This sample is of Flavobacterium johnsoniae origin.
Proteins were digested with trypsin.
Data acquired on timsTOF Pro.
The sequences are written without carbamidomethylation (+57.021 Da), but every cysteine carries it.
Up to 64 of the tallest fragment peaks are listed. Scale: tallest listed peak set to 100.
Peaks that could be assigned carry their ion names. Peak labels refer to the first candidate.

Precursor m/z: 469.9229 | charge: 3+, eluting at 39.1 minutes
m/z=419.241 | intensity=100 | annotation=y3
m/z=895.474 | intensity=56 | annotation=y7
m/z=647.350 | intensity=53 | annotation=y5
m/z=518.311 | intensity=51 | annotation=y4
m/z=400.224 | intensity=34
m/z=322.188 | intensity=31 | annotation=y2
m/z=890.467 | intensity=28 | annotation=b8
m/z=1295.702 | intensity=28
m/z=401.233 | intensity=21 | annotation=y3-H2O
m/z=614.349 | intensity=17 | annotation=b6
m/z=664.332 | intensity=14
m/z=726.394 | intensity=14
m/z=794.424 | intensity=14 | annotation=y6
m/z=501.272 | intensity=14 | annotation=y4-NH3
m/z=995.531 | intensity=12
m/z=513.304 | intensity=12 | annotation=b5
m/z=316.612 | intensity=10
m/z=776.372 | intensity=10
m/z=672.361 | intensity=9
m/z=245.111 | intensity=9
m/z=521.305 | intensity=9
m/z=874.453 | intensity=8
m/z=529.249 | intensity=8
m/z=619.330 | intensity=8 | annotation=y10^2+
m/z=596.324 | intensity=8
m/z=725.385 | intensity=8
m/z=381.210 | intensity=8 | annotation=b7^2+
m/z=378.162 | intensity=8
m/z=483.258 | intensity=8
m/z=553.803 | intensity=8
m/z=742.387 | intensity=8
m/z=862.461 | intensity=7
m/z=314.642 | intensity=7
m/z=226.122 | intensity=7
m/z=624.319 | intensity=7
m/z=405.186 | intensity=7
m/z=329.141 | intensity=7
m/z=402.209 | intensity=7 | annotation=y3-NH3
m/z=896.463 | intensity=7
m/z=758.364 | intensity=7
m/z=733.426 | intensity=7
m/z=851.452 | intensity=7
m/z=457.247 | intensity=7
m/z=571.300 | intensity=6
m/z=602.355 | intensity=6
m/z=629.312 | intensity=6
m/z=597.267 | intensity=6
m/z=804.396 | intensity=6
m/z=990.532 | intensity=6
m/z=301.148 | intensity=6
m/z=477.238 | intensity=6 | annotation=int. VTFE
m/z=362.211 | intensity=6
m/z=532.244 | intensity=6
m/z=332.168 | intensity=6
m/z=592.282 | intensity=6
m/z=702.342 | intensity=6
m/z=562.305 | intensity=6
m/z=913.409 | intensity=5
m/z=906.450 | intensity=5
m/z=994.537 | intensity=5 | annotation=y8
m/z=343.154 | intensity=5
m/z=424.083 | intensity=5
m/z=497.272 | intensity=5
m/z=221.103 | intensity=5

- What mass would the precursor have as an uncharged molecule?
  1406.747 Da, where the mass equals 3 times (m/z − 1.00728).

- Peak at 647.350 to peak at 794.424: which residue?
  Here the gap is 147.074, a match for phenylalanine (F) with its residue mass of 147.068.

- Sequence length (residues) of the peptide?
  Peptide length = 12 residues.

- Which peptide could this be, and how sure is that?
  IGDKVTFEVPFR
Probability correct: 99%

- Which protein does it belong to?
  tRNA uridine(34) hydroxylase (trhO, A0A1J7BUH6), residues 429 to 440.